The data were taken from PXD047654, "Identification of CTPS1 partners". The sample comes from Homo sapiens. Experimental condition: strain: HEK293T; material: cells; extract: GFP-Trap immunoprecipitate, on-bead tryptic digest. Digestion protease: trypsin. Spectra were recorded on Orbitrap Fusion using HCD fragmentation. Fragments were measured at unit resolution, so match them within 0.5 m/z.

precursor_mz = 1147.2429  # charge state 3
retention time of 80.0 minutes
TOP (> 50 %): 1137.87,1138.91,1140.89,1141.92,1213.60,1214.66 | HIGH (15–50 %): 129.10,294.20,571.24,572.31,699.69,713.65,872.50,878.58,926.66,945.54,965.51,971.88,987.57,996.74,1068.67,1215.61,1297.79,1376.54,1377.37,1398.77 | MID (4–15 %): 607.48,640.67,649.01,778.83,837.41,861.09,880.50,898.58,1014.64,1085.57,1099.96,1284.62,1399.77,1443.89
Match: LSGSARPQELVGTFIQQEVGKPEDEASGSFFK with an M+1 precursor - uncertain, 55% or LSGSARPQELVGTFIQQ(deam)EVGKPEDEASGSFFK - outside chance, 15% or LSGSARPQELVGTFIQ(deam)QEVGKPEDEASGSFFK - outside chance, 15%
Source protein: Protein transport protein Sec16A (SEC16A, O15027) | Location: 533-564 | Species: Homo sapiens | Precursor neutral mass: 3438.707 Da (M+1 peak)
What each peak is, taking the likeliest candidate:
- 129.10: y1-18
- 294.20: y2
- 607.48: y11^2
- 649.01: b13^2
- 713.65: b14-18^2
- 872.50: y8
- 926.66: b9
- 971.88: b18^2
- 987.57: y9
- 1140.89: parent-18^3
- 1213.60: y11
- 1214.66: y11+i
- 1284.62: b24^2
- 1398.77: y13
- 1399.77: y13+i
- 1443.89: b14